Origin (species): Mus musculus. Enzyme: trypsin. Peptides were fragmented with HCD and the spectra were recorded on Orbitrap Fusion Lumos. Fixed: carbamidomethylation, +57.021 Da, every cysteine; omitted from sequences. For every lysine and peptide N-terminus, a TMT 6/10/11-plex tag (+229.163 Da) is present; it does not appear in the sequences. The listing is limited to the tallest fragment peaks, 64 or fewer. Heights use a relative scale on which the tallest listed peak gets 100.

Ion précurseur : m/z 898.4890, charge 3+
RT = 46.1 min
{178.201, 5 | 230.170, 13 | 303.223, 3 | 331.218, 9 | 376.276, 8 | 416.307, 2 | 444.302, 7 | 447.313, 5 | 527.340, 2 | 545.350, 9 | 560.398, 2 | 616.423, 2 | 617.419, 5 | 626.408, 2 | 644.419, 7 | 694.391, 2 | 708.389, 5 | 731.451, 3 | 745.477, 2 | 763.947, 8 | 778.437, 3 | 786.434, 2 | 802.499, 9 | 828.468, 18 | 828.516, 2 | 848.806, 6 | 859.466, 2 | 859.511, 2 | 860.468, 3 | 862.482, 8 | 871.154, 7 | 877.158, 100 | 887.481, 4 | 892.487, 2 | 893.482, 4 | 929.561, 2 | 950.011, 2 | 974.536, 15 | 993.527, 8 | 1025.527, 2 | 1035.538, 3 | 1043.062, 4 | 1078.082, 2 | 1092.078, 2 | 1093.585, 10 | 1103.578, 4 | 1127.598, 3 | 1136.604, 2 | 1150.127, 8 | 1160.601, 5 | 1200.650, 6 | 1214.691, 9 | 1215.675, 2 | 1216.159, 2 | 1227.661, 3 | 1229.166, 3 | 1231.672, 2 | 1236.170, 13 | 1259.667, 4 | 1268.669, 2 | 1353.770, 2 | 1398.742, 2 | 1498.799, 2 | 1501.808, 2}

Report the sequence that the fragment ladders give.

The precursor at m/z 898.4890, charge 3+, has a neutral mass of 2692.445 Da.

y series, reading in from the C-terminus, initial value water plus a proton (19.018):
y1 376.276: +357.258 = K(+229.16)
y2 447.313: +71.037 = A
y3 560.398: +113.085 = L/I
y4 617.419: +57.021 = G
y5 745.477: +128.058 = Q
Between the last y ion and the whole peptide (MH+): 1947.98 = unidentified residues

b-ion ladder, read starting at the N-terminus, from a single proton (1.007):
b1 331.218: +330.211 = T with the terminal +229.16
b2 444.302: +113.084 = L/I
b3 545.350: +101.048 = T
b4 644.419: +99.069 = V
b5 731.451: +87.032 = S
b6 859.511: +128.060 = Q
b7 974.536: +115.025 = D
b8 1103.578: +129.042 = E
b9 1160.601: +57.023 = G
b10 1259.667: +99.066 = V

From b 1259.667, y 745.477 and the neutral mass: 689.32 = unidentified residues

So far the sequence reads TLTVSQDEGV<gap 689.32>QGLAK, with masses in place of the unread parts. L = Leu or Ile.

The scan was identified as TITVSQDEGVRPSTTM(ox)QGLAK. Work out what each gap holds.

689.32 = RPSTTM(ox) (calculated 689.317)
Whole peptide: calculated 2692.447 Da, measured 2692.445.

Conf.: 99%
Peak identities:
mz,ion
230.170,cleaved tag
303.223,a1
331.218,b1
376.276,y1
416.307,a2
444.302,b2
447.313,y2
527.340,b3-H2O
545.350,b3
560.398,y3
616.423,a4
617.419,y4
626.408,b4-H2O
644.419,b4
708.389,b11 2+
731.451,b5
745.477,y5
828.468,y14-CH4SO 2+
828.516,y6-CH4SO
859.511,b6
860.468,y14 2+
877.158,parent-CH4SO 3+
892.487,parent-H2O 3+
929.561,y7-CH4SO
974.536,b7
993.527,y17-CH4SO 2+
1025.527,y17 2+
1103.578,b8
1160.601,b9
1214.691,y10-CH4SO
1231.672,a10
1259.667,b10
1398.742,b11-NH3